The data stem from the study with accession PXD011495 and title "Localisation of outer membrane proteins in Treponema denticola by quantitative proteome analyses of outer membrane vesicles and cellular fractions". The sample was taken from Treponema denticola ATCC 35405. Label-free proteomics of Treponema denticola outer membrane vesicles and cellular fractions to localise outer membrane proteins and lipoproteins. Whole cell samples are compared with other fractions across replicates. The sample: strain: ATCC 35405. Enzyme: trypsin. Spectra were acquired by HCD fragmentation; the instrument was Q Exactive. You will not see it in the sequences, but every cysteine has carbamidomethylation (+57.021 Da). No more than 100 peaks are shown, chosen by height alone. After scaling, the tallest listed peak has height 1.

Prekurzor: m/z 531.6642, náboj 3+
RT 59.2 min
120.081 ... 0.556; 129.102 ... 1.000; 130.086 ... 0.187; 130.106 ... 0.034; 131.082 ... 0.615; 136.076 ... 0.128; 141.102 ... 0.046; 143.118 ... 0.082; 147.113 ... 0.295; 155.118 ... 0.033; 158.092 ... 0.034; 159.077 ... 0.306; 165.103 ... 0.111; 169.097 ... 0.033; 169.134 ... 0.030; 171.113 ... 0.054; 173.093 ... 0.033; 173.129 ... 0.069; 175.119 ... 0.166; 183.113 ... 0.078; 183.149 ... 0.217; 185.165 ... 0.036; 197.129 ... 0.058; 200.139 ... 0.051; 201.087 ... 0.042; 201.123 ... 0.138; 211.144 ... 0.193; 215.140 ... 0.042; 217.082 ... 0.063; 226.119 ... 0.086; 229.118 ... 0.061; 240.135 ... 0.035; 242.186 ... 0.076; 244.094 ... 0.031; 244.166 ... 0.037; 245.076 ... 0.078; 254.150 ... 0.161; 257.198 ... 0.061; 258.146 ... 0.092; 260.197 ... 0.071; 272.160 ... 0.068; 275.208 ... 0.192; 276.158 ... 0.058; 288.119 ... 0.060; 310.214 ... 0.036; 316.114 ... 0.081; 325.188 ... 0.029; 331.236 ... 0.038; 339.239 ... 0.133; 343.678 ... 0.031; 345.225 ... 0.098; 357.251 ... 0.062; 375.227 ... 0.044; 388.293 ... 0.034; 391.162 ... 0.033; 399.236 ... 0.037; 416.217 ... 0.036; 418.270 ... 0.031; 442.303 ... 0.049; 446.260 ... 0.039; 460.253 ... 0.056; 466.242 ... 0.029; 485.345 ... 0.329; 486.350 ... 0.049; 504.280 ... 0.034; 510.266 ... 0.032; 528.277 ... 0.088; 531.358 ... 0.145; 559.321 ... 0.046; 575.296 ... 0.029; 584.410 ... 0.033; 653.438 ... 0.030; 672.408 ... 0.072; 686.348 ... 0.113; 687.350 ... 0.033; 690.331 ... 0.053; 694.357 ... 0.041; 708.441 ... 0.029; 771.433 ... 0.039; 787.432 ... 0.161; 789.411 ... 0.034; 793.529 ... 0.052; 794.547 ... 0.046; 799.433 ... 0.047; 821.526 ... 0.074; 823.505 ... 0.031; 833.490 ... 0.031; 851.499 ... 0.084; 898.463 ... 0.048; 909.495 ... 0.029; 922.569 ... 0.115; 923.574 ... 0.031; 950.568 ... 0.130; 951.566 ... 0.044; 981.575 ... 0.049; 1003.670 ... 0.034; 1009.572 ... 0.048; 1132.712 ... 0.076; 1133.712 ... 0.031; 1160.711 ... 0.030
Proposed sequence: SAELERIPLVPLKK, very high, 99%
Formula: C73H129N19O20
Calculated monoisotopic mass: 1591.9661 Da
Precursor mass error: +2.9 ppm
Matched intensity: 43%
Backbone bonds with an ion: 9 of 13
Peak identities: 129.102 y1-H2O, 130.086 y1-NH3, 130.106 y1-H2O 13C, 131.082 a2, 147.113 y1, 159.077 b2, 257.198 y2-H2O, 275.208 y2, 288.119 b3, 310.214 int PLV, 339.239 int PLK, 343.678 b6^2, 388.293 y3, 399.236 int LER, 485.345 y4, 486.350 y4 13C, 528.277 int ELER, 584.410 y5, 653.438 y11^2, 686.348 b6, 687.350 b6 13C, 771.433 a7, 794.547 y7, 799.433 b7, 981.575 a9, 1009.572 b9